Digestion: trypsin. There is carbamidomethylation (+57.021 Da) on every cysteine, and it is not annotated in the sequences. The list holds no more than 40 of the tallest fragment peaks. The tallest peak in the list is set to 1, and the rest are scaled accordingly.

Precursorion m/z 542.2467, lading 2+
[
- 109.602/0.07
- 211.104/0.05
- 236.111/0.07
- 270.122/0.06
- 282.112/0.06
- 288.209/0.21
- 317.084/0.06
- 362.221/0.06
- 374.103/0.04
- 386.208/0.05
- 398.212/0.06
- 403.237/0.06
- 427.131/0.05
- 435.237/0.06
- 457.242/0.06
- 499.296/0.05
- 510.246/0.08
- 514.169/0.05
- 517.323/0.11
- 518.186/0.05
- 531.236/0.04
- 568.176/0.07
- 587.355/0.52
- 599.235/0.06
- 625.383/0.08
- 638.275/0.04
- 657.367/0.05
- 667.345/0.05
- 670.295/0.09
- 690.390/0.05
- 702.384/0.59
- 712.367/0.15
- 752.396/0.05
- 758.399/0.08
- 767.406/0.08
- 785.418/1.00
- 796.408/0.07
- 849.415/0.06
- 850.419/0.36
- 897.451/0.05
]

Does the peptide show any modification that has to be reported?
Yes. Modification(s): oxidation on M2 and oxidation on M3.

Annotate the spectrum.
288.21	y2
403.24	y3
587.36	y5
702.38	y6
849.42	y7
568.18	b5
386.21	y3-17
499.30	y4-17
785.42	y7-64
510.25	precursor-64^2

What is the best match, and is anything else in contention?
SM[+15.9949]M[+15.9949]DALDIR [firm]

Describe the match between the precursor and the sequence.
A theoretical m/z of 542.2441 puts the error at +4.8 ppm.

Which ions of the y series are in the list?
y2, y3, y5, y6 and y7.

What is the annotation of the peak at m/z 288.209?
The peak at m/z 288.209 is assigned to y2, which represents the last 2 residues (IR), charge 1+.

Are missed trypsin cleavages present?
Zero missed sites.